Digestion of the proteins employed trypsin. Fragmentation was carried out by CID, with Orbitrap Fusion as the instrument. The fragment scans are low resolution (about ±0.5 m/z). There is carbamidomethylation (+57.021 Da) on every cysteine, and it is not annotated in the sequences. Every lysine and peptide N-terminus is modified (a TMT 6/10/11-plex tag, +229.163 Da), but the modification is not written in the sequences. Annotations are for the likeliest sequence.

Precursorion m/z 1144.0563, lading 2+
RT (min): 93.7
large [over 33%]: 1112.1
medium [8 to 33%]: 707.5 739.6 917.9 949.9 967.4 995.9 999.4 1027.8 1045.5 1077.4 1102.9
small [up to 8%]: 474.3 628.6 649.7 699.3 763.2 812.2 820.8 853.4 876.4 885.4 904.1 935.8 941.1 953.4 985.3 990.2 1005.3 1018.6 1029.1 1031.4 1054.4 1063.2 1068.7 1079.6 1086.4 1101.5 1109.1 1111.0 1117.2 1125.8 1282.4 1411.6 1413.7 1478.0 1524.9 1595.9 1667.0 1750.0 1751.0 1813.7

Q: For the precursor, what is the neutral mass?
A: 2286.098 Da [(m/z − 1.00728) × 2].

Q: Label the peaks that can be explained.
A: y9+ at 1282.4, y11+ +LE at 1524.9, y14+ +M[Oxidation]AA at 1813.7, b2+ +ED at 474.3, b6+ at 876.4, b7+ +E at 1005.3, b9+ +KD at 1478.0, b9++ at 739.6, b11++ +YE at 885.4, b12++ +E at 949.9, b13++ +V at 999.4, b14++ +G at 1027.8, b15++ +V at 1077.4

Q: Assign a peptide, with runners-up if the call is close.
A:
1) EDM[Oxidation]AALEKDYEEVGVD (confidence 99%)

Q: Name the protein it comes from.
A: Tubulin alpha-1A chain (TUBA1A, Q71U36), residues 423 to 438 (shared; other genes: 1).

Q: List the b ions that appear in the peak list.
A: b2, b6, b7, b9, b11, b12, b13, b14 and b15.

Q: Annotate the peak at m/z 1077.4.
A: Peak m/z 1077.4 -> b15++: the first 15 residues (EDMAALEKDYEEVGV), charge 2+.